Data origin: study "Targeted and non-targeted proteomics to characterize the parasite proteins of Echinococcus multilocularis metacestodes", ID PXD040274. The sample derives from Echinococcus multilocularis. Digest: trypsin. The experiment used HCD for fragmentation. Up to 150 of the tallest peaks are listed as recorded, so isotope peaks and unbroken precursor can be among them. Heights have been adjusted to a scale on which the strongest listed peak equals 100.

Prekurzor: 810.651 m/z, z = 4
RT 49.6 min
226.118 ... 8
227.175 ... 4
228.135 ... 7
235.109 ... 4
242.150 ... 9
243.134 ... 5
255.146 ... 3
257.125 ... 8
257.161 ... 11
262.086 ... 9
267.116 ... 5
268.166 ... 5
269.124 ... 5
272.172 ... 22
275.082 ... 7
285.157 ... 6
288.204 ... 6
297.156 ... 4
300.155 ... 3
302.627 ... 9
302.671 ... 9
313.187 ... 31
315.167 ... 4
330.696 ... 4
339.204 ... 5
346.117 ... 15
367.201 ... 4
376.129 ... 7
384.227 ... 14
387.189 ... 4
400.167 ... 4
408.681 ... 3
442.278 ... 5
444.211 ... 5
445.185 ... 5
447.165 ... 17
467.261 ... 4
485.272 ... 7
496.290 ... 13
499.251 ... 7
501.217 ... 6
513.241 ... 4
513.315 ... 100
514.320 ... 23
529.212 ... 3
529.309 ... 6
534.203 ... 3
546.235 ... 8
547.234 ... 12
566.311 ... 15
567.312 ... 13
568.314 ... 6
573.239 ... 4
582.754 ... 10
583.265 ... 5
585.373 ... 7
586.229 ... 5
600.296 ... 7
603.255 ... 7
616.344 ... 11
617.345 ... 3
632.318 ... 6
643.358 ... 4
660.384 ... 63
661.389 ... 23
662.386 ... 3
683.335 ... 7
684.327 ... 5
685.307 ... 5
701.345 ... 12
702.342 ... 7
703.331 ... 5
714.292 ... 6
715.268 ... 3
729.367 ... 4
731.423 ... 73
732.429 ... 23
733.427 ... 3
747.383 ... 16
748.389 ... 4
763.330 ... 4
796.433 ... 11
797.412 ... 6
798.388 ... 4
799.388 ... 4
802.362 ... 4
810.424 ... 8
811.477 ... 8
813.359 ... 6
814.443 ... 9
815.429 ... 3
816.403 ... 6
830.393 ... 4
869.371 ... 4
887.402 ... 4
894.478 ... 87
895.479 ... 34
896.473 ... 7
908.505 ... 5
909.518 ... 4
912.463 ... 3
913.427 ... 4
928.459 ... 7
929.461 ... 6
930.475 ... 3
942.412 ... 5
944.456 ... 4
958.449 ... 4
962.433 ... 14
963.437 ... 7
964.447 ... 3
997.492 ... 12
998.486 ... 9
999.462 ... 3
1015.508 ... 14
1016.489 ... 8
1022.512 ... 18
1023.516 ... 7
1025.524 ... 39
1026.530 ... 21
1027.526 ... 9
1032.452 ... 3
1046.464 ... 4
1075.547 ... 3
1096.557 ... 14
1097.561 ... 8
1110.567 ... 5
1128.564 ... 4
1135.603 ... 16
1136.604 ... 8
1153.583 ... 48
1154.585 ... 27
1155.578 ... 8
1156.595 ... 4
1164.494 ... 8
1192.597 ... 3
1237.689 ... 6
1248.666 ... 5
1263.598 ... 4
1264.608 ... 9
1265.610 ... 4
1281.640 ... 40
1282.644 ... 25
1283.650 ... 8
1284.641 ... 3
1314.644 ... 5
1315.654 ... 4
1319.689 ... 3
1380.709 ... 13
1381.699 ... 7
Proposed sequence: AQLATDTLNSLEGVTC[+57.0215]NAVQGAMYAFPQIR
Probability: 99%
Next best: none close
Modified residues: carbamidomethylation on C16
Elemental formula: C139H223N39O46S2
Explained intensity: 65%
Neutral mass: 3238.575 Da
Order not fixed by the main ion series: A1-L3, L8-S10, L11-G13, V14-A18, P27-Q28, I29-R30
Assignments:
internal-PQ: 226.118
internal-LN: 228.135
internal-YA: 235.109
internal-QL: 242.150
internal-LE: 243.134
internal-QGA: 257.125
y4++: 257.161
internal-TC[+57.0215]: 262.086
internal-C[+57.0215]N: 275.082
internal-NAV: 285.157
y2: 288.204
internal-LNS-H2O: 297.156
internal-LEG: 300.155
b3: 313.187
internal-LNS: 315.167
y5++: 330.696
internal-PQI: 339.204
internal-C[+57.0215]NA: 346.117
b4-NH3: 367.201
internal-TC[+57.0215]N: 376.129
b4: 384.227
internal-SLEG: 387.189
internal-DTLN: 444.211
internal-C[+57.0215]NAV: 445.185
internal-TC[+57.0215]NA: 447.165
b5-H2O: 467.261
b5: 485.272
y4-NH3: 496.290
y4: 513.315
y4 13C: 514.320
b6-NH3: 583.265
b6: 600.296
y5-NH3: 643.358
y5: 660.384
y5 13C: 661.389
y5 13C2: 662.386
b7-H2O: 683.335
b7-NH3: 684.327
b7: 701.345
b7 13C: 702.342
y6: 731.423
y6 13C: 732.429
y6 13C2: 733.427
b8-NH3: 797.412
y7: 894.478
y7 13C: 895.479
b10-H2O: 997.492
b10: 1015.508
y8: 1025.524
y8 13C: 1026.530
y8 13C2: 1027.526
y9: 1096.557
y9 13C: 1097.561
b11-H2O: 1110.567
y10: 1153.583
y10 13C: 1154.585
y11-NH3: 1264.608
y11-NH3 13C: 1265.610
y11: 1281.640
y11 13C: 1282.644
y11 13C2: 1283.650
b13: 1314.644
b13 13C: 1315.654
y12: 1380.709